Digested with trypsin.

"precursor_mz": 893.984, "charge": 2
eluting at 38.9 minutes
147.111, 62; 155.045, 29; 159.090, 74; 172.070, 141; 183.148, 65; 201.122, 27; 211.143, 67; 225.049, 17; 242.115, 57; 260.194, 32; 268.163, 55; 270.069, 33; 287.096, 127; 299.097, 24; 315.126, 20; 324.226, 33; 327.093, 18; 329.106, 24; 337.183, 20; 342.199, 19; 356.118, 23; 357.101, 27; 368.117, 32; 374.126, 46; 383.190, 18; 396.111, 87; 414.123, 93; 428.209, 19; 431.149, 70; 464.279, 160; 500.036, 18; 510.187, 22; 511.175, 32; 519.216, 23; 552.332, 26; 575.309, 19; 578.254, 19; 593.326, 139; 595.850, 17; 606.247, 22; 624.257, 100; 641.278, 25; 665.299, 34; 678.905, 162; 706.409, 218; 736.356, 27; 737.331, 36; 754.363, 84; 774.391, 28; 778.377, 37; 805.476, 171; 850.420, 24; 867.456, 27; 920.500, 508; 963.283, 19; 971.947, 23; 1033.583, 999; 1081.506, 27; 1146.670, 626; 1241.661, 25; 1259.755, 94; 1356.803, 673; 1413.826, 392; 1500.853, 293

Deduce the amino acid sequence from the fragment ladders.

Precursor record: m/z 893.984 | charge 2+ | neutral mass 1785.953 Da.

For the y series, read from the C-terminus and start from water plus a proton (19.018):
y1 147.111: +128.093 = K
y2 260.194: +113.083 = L/I
y4 464.279: +204.085 = tentatively F + G, order unknown
y5 593.326: +129.047 = E
y6 706.409: +113.083 = L/I
y7 805.476: +99.067 = V
y8 920.500: +115.024 = D
y9 1033.583: +113.083 = L/I
y10 1146.670: +113.087 = L/I
y11 1259.755: +113.085 = L/I
y12 1356.803: +97.048 = P
y13 1413.826: +57.023 = G
y14 1500.853: +87.027 = S
Step from the last y ion to MH+: 286.11 = an open gap

b series, read from the N-terminus, beginning at a proton (1.007):
b2 172.070: +171.063 = tentatively G + N, order unknown
b3 287.096: +115.026 = D
b4 374.126: +87.030 = S
b5 431.149: +57.023 = G
b7 641.278: +210.129 = tentatively L/I + P, order unknown
b8 754.363: +113.085 = L/I
b9 867.456: +113.093 = L/I

That gives [gap 171.063]DSGPLLLDVLE[gap 204.085]LK; these steps do not settle the rest. Mass does not tell L from I, so L stands for either.

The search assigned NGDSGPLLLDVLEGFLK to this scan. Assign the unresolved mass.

NG weighs 171.064, for the gap of 171.063.
GF weighs 204.090, for the gap of 204.085.
Its calculated mass is 1785.951 Da, and the precursor gives 1785.953.

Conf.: 0.99
Peak labels:
y1	147.111
b2-NH3	155.045
b2	172.070
int(PL-CO)	183.148
int(PL)	211.143
y2	260.194
int(GPL)	268.163
b3-NH3	270.069
b3	287.096
int(PLL)	324.226
int(LLD)	342.199
b4-H2O	356.118
b4-NH3	357.101
b4	374.126
b5-NH3	414.123
b5	431.149
y4	464.279
b6-H2O	510.187
b6-NH3	511.175
int(PLLLD)	552.332
y5-H2O	575.309
y5	593.326
b7-NH3	624.257
b7	641.278
y12^2	678.905
y6	706.409
b8-H2O	736.356
b8-NH3	737.331
b8	754.363
y7	805.476
b9-NH3	850.420
b9	867.456
y8	920.500
y9	1033.583
y10	1146.670
y11	1259.755
y12	1356.803
y13	1413.826
y14	1500.853